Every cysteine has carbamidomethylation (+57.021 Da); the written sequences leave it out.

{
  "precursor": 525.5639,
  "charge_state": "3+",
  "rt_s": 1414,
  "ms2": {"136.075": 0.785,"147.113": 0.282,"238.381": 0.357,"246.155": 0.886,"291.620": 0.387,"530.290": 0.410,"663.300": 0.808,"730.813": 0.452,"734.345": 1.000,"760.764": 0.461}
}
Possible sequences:
1. HEAPM(+15.99)QMASSQDAR [toss-up]
2. HEAPMQM(+15.99)ASSQDAR [toss-up]
Protein: Ras-related protein Rab-3 (RAB3C, A0A6J2DZ50) | Residues: 3-16 | Taxon: Zalophus californianus | Neutral mass: 1573.670 Da
Annotated peaks for the first candidate: 246.16 is y2, 291.62 is b5²⁺, 663.30 is y6, 734.35 is y7

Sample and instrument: The biological source of the sample is Zalophus californianus. Sample details: material: cerebrospinal fluid; setting: stranded animals in rehabilitation, collected post-mortem. Protease used: trypsin. MS/MS acquired on Orbitrap Fusion Lumos.